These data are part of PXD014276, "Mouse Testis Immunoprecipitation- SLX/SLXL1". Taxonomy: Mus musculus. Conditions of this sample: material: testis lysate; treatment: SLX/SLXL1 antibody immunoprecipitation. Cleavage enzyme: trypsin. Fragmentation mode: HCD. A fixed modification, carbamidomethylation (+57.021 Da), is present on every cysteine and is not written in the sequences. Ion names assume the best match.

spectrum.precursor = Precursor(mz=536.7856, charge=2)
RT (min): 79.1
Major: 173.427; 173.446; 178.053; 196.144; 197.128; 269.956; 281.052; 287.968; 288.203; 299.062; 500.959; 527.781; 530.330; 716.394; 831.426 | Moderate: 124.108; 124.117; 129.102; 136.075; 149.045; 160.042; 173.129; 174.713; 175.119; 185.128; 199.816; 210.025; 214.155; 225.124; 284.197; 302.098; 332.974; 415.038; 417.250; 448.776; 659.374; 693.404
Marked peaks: y_1 (175.119) | y_2 (288.203) | y_3 (417.250) | y_4 (530.330) | y_5 (659.374) | y_6 (716.394) | y_7 (831.426) | b_2-NH3 (225.124) | a_2 (214.155) | precursor-H2O 2+ (527.781) | DGE internal (302.098)
Sequence: QLDGEIELR
Confidence: 0.99
Theoretical neutral mass: 1071.5560 Da; Error: +0.6 ppm; Share of listed intensity explained: 39%; From protein: Centrosome and spindle pole associated protein 1 (Cspp1, B2RX88); Protein positions: 213-221